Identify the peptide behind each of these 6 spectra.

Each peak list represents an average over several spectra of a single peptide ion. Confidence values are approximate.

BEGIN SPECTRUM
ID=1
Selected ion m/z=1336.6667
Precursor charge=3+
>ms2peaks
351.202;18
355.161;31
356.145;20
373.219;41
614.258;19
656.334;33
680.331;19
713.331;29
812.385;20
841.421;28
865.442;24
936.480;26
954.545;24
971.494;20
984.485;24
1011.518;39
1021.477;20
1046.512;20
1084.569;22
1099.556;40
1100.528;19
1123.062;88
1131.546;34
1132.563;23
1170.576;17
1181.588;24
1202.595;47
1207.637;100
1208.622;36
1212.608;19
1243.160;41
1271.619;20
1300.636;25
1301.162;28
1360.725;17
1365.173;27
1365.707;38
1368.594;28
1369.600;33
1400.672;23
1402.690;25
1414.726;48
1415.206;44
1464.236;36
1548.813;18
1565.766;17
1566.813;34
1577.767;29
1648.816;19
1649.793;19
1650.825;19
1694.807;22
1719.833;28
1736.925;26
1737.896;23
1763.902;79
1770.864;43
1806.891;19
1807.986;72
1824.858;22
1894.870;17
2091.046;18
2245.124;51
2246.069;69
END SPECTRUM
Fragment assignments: 984.49 -> y9, 1131.55 -> y10 +F, 1202.60 -> y11 +A, 1402.69 -> y13 +SI, 1565.77 -> y14 +Y, 1694.81 -> y15 +E, 1894.87 -> y17 +AE, 2091.05 -> y19 +PV, 2245.12 -> y21 +PG, 1123.06 -> y21++, 1021.48 -> b10, 1650.83 -> b15, 1763.90 -> b16 +I, 1806.89 -> y16-NH3, 1170.58 -> y22-H2O++, 1132.56 -> b11-NH3, 1414.73 -> b13-H2O, 1084.57 -> b21-NH3++, 351.20 -> internal PGPV, 356.15 -> internal PEE
ID: ESPEEAPAPLKPWFAIPGPVAEEYSIAFGHWASLEGK
Match confidence: 0.90

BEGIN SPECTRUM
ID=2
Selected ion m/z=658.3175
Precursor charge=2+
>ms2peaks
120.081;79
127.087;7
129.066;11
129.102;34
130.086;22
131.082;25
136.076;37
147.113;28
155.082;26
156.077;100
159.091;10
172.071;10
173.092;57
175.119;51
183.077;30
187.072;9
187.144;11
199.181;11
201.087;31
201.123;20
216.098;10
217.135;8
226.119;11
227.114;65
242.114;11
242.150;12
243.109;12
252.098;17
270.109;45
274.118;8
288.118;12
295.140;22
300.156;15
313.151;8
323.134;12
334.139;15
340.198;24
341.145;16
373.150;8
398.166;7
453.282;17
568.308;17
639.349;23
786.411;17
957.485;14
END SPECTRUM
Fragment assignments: 156.08 -> y1 +H, 227.11 -> y2 +A, 340.20 -> y3 +L, 453.28 -> y4 +L, 568.31 -> y5 +D, 639.35 -> y6 +A, 786.41 -> y7 +F, 957.49 -> y9 +GN, 201.09 -> b2 +EA, 288.12 -> b3 +S, 183.08 -> b2-H2O, 270.11 -> b3-H2O, 341.15 -> b4-H2O, 398.17 -> b5-H2O, 173.09 -> a2, 129.07 -> internal AG, 172.07 -> internal GN, 187.07 -> internal AD, 216.10 -> internal SAG, 243.11 -> internal AGN, 300.16 -> internal ADL, 334.14 -> internal FAD, 120.08 -> imm F
ID: EASAGNFADLLAH
Match confidence: 0.99

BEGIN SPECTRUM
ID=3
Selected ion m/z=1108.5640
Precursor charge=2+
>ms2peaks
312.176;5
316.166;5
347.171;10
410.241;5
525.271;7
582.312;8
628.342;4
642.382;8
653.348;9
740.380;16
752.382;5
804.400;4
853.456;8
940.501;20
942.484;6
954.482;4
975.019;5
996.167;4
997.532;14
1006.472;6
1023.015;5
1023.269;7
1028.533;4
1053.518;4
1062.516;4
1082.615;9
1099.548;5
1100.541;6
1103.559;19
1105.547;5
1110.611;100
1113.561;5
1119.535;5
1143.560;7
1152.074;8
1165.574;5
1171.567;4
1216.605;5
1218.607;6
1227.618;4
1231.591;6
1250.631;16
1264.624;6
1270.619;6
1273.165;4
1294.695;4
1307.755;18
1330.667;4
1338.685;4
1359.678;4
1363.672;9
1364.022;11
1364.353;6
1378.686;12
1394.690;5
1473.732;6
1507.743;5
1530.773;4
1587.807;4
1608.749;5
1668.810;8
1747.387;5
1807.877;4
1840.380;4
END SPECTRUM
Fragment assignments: 312.18 -> y2 +HR, 582.31 -> y5 +GNV, 653.35 -> y6 +A, 740.38 -> y7 +S, 853.46 -> y8 +L, 940.50 -> y9 +S, 1103.56 -> y10 +Y, 1250.63 -> y11 +F, 1378.69 -> y12 +Q, 1113.56 -> b10, 1363.67 -> b12 +YS, 1099.55 -> p-H2O++
ID: E(-18.01)AVVEATRQFYSLSAGNVHR
Match confidence: 0.99

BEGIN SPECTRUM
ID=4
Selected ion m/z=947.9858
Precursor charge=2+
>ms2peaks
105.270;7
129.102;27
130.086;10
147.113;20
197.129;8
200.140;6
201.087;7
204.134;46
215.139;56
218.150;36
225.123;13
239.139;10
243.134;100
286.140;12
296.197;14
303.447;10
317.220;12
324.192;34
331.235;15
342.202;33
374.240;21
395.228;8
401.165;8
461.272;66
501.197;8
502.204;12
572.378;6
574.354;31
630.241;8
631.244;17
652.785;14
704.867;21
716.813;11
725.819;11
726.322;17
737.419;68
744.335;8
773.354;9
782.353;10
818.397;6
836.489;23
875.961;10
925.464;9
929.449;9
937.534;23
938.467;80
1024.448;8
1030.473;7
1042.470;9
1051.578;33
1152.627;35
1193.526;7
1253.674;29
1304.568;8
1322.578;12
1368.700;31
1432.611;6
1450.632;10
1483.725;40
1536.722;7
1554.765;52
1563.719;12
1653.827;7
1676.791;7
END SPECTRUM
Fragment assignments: 147.11 -> y1 +K, 204.13 -> y2 +G, 317.22 -> y3 +I, 374.24 -> y4 +G, 461.27 -> y5 +S, 574.35 -> y6 +I, 737.42 -> y7 +Y, 836.49 -> y8 +V, 937.53 -> y9 +T, 243.13 -> b2 +EL, 342.20 -> b3 +V, 129.10 -> y1-H2O, 130.09 -> y1-NH3, 225.12 -> b2-H2O, 324.19 -> b3-H2O, 215.14 -> a2, 401.17 -> internal VDDA
ID: ELVVDDATN(+0.98)TVYISGIGK
Match confidence: 0.99

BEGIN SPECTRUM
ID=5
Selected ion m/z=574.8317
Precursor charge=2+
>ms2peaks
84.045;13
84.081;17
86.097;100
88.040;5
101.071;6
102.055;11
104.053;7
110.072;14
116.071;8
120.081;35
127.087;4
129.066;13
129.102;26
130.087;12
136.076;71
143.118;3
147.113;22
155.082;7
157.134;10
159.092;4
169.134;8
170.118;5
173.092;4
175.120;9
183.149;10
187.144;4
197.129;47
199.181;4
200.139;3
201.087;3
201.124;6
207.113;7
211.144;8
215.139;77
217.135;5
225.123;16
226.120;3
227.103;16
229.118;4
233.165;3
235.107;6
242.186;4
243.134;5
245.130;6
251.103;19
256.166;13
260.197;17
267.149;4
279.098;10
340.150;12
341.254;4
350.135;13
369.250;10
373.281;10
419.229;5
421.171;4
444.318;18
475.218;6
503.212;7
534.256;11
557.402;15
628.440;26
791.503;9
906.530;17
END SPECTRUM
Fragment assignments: 147.11 -> y1 +K, 260.20 -> y2 +L, 373.28 -> y3 +L, 444.32 -> y4 +A, 557.40 -> y5 +I, 628.44 -> y6 +A, 791.50 -> y7 +Y, 906.53 -> y8 +D, 243.13 -> b2 +EI, 129.10 -> y1-H2O, 130.09 -> y1-NH3, 242.19 -> y2-H2O, 225.12 -> b2-H2O, 340.15 -> b3-H2O, 503.21 -> b4-H2O, 102.06 -> a1, 215.14 -> a2, 201.12 -> internal ID-CO, 207.11 -> internal YA-CO, 229.12 -> internal ID, 235.11 -> internal YA, 251.10 -> internal DY-CO, 256.17 -> internal AIA, 279.10 -> internal DY, 350.14 -> internal DYA, 369.25 -> internal AIAL, 419.23 -> internal YAIA, 84.05 -> imm E-H2O, 84.08 -> imm K-NH3, 86.10 -> imm L/I, 88.04 -> imm D, 136.08 -> imm Y
ID: EIDYAIALLK
Match confidence: 0.99

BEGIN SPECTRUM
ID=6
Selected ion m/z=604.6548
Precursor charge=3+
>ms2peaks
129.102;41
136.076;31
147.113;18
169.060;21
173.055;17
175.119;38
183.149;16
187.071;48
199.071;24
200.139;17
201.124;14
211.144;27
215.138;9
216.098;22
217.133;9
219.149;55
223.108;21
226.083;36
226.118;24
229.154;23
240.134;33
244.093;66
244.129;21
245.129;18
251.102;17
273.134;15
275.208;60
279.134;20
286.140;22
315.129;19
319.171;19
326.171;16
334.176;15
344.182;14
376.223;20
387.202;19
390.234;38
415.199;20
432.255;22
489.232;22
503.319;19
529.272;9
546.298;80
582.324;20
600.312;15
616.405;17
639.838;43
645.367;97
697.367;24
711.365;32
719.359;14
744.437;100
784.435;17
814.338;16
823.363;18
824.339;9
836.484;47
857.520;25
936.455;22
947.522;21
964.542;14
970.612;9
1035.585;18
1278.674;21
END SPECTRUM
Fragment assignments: 175.12 -> y1 +R, 319.17 -> y3 +SG, 432.26 -> y4 +L, 546.30 -> y5 +N, 645.37 -> y6 +V, 744.44 -> y7 +V, 857.52 -> y8 +L, 970.61 -> y9 +L, 784.44 -> y14++, 529.27 -> y5-NH3, 824.34 -> b7-H2O, 711.37 -> internal PDKEQL
ID: EN(+0.98)PDKEQLLVVNLSGR
Match confidence: 0.95

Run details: Organism of origin: Escherichia coli. Fragmentation | HCD.